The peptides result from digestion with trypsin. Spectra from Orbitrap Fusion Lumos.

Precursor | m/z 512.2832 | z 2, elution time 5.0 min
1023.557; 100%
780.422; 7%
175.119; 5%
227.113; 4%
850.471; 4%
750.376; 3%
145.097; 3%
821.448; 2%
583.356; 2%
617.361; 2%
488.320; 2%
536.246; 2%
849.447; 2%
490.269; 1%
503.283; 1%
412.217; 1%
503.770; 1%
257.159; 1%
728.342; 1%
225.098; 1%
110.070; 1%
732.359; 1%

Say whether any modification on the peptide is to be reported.
Negative.

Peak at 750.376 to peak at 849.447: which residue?
The spacing of 99.071 matches valine (V), whose residue mass is 99.068.

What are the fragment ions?
y1 +R 175.119, y4 +LTV 488.320, y5 +E 617.361, y6 +Y 780.422, b4 536.246, b6 +LT 750.376, b7 +V 849.447, y2-NH3 257.159, b2-NH3 227.113, a7 821.448, p-NH3^2 503.770, p 1023.557

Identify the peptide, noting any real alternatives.
1. SRYELTVR: 0.99

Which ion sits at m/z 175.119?
m/z 175.119 is labelled y1, which refers to the last residue (R), charge 1+.

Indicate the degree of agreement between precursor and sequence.
theoretical_mz=512.2827; error=+0.9 ppm.